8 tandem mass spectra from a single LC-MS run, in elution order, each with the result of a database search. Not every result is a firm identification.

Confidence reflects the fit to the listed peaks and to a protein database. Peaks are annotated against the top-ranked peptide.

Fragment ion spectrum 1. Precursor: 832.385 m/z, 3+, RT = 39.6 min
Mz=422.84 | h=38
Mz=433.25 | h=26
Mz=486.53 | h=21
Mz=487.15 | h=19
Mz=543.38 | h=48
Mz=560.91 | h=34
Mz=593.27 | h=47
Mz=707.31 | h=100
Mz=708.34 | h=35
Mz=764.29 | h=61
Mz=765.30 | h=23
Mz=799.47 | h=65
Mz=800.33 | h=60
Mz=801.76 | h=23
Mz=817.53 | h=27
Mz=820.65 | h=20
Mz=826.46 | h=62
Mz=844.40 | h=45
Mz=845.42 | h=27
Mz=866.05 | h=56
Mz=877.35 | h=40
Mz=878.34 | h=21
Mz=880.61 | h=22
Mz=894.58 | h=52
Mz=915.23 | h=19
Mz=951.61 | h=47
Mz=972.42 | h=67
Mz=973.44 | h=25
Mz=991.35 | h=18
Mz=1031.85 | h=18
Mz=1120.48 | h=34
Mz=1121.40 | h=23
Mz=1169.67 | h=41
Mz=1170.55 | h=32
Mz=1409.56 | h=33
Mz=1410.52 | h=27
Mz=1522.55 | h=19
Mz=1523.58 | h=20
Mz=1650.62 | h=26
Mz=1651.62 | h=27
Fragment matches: y2 at 433.25; y3 at 593.27; y4 at 707.31; y5 at 844.40; y5²⁺ at 422.84; y7 at 972.42; y8²⁺ at 543.38; y13²⁺ at 866.05; b5 at 764.29; b6 at 877.35; b7 at 991.35; b8 at 1120.48; b8²⁺ at 560.91; b10 at 1409.56; b11 at 1522.55; b13 at 1650.62; b14²⁺ at 894.58; b15²⁺ at 951.61; b16²⁺ at 1031.85; y7²⁺ or b7-H2O²⁺ at 487.15; y6 or y14-NH3²⁺ at 915.23; y4+i at 708.34; b5+i at 765.30; y5+i at 845.42; b6+i at 878.34; b8+i at 1121.40; b10+i at 1410.52; b11+i at 1523.58; b13+i at 1651.62
Suggested sequence: [+229.1629]-TGC[+57.0215]TDINEC[+57.0215]EIGAHNC[+57.0215]GK[+229.1629] as its M+1 isotope - tentative / [+229.1629]-TGC[+57.0215]TDIN[+0.9840]EC[+57.0215]EIGAHNC[+57.0215]GK[+229.1629] - speculative
Precursor neutral mass: 2494.133 Da (M+1 peak)

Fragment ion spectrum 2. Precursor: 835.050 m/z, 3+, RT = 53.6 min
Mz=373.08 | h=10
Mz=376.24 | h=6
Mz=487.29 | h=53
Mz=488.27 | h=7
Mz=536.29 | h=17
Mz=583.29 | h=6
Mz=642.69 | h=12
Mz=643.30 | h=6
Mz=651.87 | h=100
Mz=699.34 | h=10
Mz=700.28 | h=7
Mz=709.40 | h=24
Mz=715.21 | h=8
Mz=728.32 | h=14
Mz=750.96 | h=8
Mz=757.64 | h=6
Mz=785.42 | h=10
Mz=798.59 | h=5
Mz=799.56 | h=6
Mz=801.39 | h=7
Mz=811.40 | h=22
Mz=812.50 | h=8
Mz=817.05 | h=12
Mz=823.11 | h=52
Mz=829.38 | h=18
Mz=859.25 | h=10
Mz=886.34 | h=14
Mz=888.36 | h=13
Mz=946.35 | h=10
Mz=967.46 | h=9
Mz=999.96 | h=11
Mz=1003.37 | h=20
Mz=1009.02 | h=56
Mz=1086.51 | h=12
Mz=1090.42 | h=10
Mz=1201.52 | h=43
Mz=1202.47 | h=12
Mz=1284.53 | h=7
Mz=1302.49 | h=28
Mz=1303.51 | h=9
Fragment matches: y1 at 376.24; y2 at 536.29; y3 at 699.34; y4 at 859.25; y5 at 946.35; y6 at 1003.37; y7 at 1090.42; y9 at 1302.49; y9²⁺ at 651.87; y10²⁺ at 709.40; y13²⁺ at 888.36; y16²⁺ at 1009.02; b3 at 487.29; b6 at 728.32; b7 at 829.38; b9 at 1086.51; b10 at 1201.52; b13²⁺ at 750.96; b15²⁺ at 823.11; y9-H2O at 1284.53; y9-H2O²⁺ at 642.69; y16-H2O²⁺ at 999.96; b7-H2O at 811.40; a7 at 801.39; b3+i at 488.27; b7-H2O+i at 812.50; b10+i at 1202.47; y9+i at 1303.51
Suggested sequence: [+229.1629]-GTVPGSTPC[+57.0215]DPN[+0.9840]SGSC[+57.0215]YC[+57.0215]K[+229.1629] - good
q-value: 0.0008
Protein: Laminin subunit beta-2 (LAMB2, P55268)
Precursor neutral mass: 2502.128 Da
Order not fixed by the main ion series: G1-V3, P4-S6, P8-C9, P11-N12

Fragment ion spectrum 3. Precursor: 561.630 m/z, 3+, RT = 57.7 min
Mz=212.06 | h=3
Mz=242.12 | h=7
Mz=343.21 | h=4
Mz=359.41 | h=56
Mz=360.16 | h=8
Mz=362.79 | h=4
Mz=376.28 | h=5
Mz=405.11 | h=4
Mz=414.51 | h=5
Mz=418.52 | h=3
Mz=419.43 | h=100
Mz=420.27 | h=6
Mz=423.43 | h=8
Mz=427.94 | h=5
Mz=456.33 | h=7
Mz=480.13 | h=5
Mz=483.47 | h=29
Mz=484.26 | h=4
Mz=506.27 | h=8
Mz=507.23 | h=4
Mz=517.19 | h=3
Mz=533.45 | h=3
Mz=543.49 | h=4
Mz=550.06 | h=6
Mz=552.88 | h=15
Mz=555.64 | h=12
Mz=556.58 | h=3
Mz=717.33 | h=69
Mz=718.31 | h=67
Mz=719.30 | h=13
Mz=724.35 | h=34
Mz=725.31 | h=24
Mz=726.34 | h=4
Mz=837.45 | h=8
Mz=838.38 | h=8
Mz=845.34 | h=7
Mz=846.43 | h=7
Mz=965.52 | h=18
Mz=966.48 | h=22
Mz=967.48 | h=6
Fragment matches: y4 at 506.27; y6 at 717.33; y6²⁺ at 359.41; y7 at 845.34; y7²⁺ at 423.43; b4 at 724.35; b5 at 837.45; b5²⁺ at 419.43; b6 at 965.52; b6²⁺ at 483.47; y9-NH3²⁺ at 552.88; precursor-H2O³⁺ at 555.64
Suggested sequence: [+229.1629]-TTEYLQPNPAYR as its M+1 isotope - fair
Precursor neutral mass: 1681.868 Da (M+1 peak)

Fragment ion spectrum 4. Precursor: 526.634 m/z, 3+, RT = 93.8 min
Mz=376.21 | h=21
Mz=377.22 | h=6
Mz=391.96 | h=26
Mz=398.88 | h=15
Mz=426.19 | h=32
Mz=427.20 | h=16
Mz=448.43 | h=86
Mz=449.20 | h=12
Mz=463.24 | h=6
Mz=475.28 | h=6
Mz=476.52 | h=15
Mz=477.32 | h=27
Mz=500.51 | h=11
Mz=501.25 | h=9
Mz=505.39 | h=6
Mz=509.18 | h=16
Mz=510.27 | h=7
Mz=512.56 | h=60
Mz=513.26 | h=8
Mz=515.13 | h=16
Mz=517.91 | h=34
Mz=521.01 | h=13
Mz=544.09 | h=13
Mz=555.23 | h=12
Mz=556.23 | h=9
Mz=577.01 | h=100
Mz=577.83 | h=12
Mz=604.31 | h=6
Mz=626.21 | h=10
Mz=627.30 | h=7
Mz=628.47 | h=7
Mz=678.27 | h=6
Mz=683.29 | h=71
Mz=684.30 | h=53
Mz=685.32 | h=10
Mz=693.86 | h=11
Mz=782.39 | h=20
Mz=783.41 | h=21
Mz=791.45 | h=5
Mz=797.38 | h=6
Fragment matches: y4 at 426.19; y5 at 555.23; y6 at 626.21; y7 at 683.29; y8²⁺ at 398.88; y10²⁺ at 513.26; b6 at 782.39; b10²⁺ at 577.01; y9²⁺ or b7²⁺ at 448.43
Suggested sequence: [+229.1629]-GLPGEVLGAQ[+0.9840]PGPR - tentative
Precursor neutral mass: 1576.880 Da

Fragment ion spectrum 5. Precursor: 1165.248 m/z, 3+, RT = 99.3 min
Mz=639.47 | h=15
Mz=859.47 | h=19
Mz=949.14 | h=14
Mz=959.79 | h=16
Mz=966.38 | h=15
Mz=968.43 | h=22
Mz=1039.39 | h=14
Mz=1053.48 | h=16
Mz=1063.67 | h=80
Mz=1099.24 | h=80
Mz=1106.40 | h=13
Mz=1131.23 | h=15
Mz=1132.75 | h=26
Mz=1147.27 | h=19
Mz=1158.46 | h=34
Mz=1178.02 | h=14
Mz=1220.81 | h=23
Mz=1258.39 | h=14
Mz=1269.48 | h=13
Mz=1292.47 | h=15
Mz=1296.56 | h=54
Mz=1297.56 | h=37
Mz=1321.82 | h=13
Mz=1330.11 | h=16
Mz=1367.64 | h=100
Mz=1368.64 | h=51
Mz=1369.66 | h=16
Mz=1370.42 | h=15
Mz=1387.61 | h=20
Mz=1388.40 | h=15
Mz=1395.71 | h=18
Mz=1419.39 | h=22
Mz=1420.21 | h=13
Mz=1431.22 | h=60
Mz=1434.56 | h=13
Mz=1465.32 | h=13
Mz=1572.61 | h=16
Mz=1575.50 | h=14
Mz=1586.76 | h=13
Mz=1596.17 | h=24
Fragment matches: y7 at 859.47; y10 at 1158.46; y12 at 1387.61; y14 at 1572.61; y20²⁺ at 1063.67; y21²⁺ at 1099.24; y24²⁺ at 1220.81; y31²⁺ at 1575.50; b7 at 966.38; b8 at 1053.48; b11 at 1296.56; b12 at 1367.64; b30²⁺ at 1596.17; y11-NH3 at 1269.48; b30-H2O²⁺ at 1586.76; b11+i at 1297.56; b12+i at 1368.64
Suggested sequence: [+229.1629]-ISNSATYSGSVAPANSALGQTQPSDQDTLVQR as its M+1 isotope - speculative / [+229.1629]-ISNSATYSGSVAPAN[+0.9840]SALGQTQPSDQDTLVQR - speculative / [+229.1629]-ISN[+0.9840]SATYSGSVAPANSALGQTQPSDQDTLVQR - speculative
Precursor neutral mass: 3492.722 Da (M+1 peak)

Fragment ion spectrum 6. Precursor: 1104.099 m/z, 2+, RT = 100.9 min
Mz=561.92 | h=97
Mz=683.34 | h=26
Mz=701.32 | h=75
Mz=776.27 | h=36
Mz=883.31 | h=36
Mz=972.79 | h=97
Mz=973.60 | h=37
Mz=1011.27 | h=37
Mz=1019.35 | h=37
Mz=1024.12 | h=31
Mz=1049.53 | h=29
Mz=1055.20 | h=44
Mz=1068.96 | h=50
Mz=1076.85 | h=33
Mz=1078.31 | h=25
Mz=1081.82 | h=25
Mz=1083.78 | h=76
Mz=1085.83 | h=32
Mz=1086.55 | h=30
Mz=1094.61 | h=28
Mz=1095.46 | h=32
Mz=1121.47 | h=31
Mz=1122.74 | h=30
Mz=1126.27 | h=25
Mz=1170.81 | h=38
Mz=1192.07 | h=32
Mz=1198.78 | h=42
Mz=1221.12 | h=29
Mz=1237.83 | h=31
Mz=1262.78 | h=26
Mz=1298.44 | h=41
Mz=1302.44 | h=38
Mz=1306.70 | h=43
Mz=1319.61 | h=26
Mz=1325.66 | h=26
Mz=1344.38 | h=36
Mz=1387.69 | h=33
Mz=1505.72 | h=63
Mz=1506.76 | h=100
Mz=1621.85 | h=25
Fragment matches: no assignments
Suggested sequence: not identified
Precursor neutral mass: 2206.183 Da

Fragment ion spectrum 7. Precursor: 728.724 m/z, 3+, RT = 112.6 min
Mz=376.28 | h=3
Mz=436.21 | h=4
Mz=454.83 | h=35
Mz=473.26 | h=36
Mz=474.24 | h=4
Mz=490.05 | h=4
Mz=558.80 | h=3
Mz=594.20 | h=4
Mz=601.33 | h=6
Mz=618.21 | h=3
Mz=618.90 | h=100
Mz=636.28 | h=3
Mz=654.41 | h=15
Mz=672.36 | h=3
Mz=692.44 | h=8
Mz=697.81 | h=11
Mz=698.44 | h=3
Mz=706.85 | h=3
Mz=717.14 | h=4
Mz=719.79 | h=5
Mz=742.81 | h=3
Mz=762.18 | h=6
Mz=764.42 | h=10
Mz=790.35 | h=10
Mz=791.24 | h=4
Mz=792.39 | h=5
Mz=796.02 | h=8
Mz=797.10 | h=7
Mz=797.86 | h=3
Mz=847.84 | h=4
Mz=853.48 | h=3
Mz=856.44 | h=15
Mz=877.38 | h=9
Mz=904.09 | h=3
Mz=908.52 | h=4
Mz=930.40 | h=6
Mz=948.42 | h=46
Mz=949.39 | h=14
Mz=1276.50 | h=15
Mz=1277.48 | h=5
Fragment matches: y1 at 376.28; y2 at 473.26; y3 at 601.33; y6 at 908.52; y6²⁺ at 454.83; y9²⁺ at 618.90; y10²⁺ at 654.41; y11²⁺ at 697.81; y13²⁺ at 796.02; y14²⁺ at 853.48; y15²⁺ at 904.09; b5 at 594.20; b7 at 790.35; b8 at 877.38; b9 at 948.42; b12 at 1276.50; b15²⁺ at 792.39; b16²⁺ at 856.44; b9-H2O at 930.40; y2+i at 474.24; b7+i at 791.24; b9+i at 949.39; b12+i at 1277.48
Suggested sequence: TYITDPVSAPC[+57.0215]APPLQPK[+229.1629] - firm
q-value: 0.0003
Protein: Lipoma-preferred partner (LPP, Q93052)
Precursor neutral mass: 2183.150 Da
Order not fixed by the main ion series: T1-I3, P6-V7, P10-A12, P13-L15

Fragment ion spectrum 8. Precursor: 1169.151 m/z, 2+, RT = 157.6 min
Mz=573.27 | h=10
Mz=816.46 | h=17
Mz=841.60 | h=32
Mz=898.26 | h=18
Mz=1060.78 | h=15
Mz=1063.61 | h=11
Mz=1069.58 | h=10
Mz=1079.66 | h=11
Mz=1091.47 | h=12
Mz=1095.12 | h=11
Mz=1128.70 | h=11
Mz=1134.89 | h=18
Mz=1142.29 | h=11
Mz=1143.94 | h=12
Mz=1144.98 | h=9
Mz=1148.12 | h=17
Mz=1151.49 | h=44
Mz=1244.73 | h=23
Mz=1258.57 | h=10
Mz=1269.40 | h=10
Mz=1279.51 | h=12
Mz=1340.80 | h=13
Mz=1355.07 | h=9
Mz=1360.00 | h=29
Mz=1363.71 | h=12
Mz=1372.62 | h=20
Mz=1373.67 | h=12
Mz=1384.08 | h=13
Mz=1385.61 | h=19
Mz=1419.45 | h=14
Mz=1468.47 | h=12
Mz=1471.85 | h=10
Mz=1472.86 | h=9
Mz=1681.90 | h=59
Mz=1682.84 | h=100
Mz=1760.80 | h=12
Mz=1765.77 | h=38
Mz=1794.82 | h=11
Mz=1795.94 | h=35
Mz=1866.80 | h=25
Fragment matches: y5 at 816.46; y8 at 1128.70; y10 at 1372.62; y11 at 1471.85; y13 at 1681.90; y13²⁺ at 841.60; y14 at 1794.82; y14²⁺ at 898.26; y17²⁺ at 1069.58; b10-NH3 at 1063.61; y10+i at 1373.67; y11+i at 1472.86
Suggested sequence: AEQTILPLVDEALQHTTTK[+229.1629] - good
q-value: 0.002
Protein: Laminin subunit alpha-2 (LAMA2, P24043)
Precursor neutral mass: 2336.287 Da
Order not fixed by the main ion series: A1-E2, Q3-I5, P7-L8, D10-E11, A12-Q14, H15-K19

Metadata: Source organism: Homo sapiens. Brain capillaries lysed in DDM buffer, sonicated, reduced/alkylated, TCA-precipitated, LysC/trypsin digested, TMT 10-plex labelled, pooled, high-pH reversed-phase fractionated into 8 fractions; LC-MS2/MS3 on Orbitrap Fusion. The digest was prepared with trypsin. Acquired on Orbitrap Fusion with CID. The fragment scans are low resolution (about ±0.5 m/z).